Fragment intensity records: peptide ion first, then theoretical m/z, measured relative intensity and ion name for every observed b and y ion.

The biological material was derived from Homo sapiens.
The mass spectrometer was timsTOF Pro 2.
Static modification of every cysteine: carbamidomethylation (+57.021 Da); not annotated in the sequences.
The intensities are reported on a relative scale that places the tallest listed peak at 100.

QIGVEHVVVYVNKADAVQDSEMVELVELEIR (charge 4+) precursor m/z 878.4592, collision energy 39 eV
1000.567=100 y8
659.372=97 y5
758.441=62 y6
530.330=58 y4
961.547=49 b9
431.743=43 b8^2
481.277=40 b9^2
379.724=37 y6^2
562.809=37 b10^2
1141.077=36 b21^2
1230.676=35 y10
417.246=34 y3
871.525=32 y7
288.203=31 y2
894.956=29 y15^2
911.497=27 b17^2
1325.176=26 y23^2
1099.636=23 y9
398.240=21 b4
615.842=20 y10^2
1033.039=19 b19^2
527.282=18 b5
1492.774=18 y26^2
862.478=18 b8
1491.250=18 b27^2
763.410=17 b7
299.171=16 b3
436.266=16 y7^2
975.526=16 b18^2
382.208=15 b7^2
1206.597=15 b22^2
1124.610=14 b10
1076.555=13 b20^2
664.341=8 b6
550.322=7 y9^2
1320.652=6 b24^2
1337.721=6 b12

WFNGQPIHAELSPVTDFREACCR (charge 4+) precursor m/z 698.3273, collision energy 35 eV
499.718=100 y7^2
495.180=26 y3
905.914=21 y15^2
448.198=18 b3
980.474=17 b8
566.217=16 y4
870.396=14 y14^2
974.444=14 y16^2
607.756=13 y9^2
998.430=13 y7
334.155=12 b2
1079.512=12 y18^2
843.415=9 b7
749.332=9 y12^2
1172.052=9 y20^2
805.874=8 y13^2
705.816=8 y11^2
647.322=7 b11^2
1030.986=7 y17^2
348.134=3 y5^2
505.219=3 b4
695.260=3 y5
1410.625=3 y11

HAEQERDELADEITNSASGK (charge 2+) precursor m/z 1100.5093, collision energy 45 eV
595.247=100 b5
1334.643=100 y13
338.146=78 b3
449.235=69 y5
1021.480=22 y10
906.453=18 y9

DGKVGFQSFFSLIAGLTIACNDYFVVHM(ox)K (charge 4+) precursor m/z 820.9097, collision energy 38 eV
657.330=100 b12^2
966.468=84 b9
431.207=78 y3
629.344=73 y5
700.310=69 y11^2
1113.536=67 b10
470.241=63 y7^2
807.376=63 y13^2
819.400=58 b8
301.151=51 b3
1313.652=46 b12
1200.568=39 b11
927.948=37 y16^2
1158.082=37 y20^2
1168.546=37 y9
1399.613=37 y11
984.490=31 y17^2
294.148=30 y2
1328.576=25 y10
604.309=18 b6
776.412=18 y6
530.276=16 y4
732.367=15 b7

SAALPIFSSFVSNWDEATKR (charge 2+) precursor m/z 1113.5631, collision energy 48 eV
787.435=100 b8
440.250=91 b5
604.341=80 y5
343.198=78 b4
1021.535=74 b10
230.114=70 b3
1205.591=50 y10
1439.691=43 y12
1019.490=41 y8
1106.522=41 y9
1622.785=22 b15

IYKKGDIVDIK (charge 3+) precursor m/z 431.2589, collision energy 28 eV
260.197=100 y2
444.263=76 y8^2
818.477=69 b7
508.311=57 y9^2
474.292=51 y4
887.520=51 y8
380.216=50 y7^2
587.376=44 y5
1015.615=38 y9
375.224=35 y3
573.332=29 b10^2
759.425=15 y7

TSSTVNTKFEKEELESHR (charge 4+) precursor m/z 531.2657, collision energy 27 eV
399.210=100 y3
823.910=96 y13^2
514.262=88 y8^2
483.748=76 b9^2
641.337=59 y5
899.422=36 y7
716.365=34 y11^2
652.318=32 y10^2
966.489=30 b9
410.214=13 b8^2
770.379=13 y6

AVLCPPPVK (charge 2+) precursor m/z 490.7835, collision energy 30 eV
440.287=100 y4
537.340=67 y5
343.234=34 y3
810.454=26 y7
697.370=16 y6
284.197=13 b3